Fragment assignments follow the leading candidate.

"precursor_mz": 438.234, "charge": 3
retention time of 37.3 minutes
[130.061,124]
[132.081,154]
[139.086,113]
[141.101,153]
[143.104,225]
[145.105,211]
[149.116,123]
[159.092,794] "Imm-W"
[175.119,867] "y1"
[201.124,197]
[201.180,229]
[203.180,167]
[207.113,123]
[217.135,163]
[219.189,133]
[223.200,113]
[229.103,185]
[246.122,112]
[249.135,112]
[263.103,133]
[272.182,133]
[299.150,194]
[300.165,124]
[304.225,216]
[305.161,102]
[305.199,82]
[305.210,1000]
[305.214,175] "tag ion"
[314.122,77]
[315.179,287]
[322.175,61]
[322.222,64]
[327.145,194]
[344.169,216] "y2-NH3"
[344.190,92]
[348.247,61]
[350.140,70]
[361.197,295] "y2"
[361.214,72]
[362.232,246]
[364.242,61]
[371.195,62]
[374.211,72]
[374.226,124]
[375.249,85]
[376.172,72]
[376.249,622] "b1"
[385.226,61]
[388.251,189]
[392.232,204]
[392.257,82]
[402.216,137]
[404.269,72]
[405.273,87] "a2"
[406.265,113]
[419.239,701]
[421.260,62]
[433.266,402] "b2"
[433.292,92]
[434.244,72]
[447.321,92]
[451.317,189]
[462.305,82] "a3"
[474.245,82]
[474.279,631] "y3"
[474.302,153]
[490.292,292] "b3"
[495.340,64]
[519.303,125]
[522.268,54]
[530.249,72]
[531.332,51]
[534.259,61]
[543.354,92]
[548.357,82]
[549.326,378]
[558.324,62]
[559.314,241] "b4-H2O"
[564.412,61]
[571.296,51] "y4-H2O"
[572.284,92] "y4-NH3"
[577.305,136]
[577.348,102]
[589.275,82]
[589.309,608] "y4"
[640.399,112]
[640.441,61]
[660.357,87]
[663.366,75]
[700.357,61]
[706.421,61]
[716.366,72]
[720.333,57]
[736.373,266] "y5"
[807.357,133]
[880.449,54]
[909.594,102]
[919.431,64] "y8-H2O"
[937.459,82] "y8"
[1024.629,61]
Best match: [+304.2054]-AGGSFDLWR
Probability: 0.99
Modifications: an iTRAQ 8-plex tag on the N-terminus; Molecular formula: C53[13C]7H89N16[15N]O16; Calculated mass: 1311.6878 Da; Matched intensity: 35%; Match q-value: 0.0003; From protein: Synaptogyrin (SYNGR2, A0ABI8A8G6); Residues the ladder does not order: none

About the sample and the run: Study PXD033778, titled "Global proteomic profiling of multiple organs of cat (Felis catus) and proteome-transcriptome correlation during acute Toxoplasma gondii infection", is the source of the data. The sample was obtained from Felis catus. Experimental condition: time: 7 days post-infection. The protease used was trypsin. The experiment used TripleTOF 5600 as its mass spectrometer.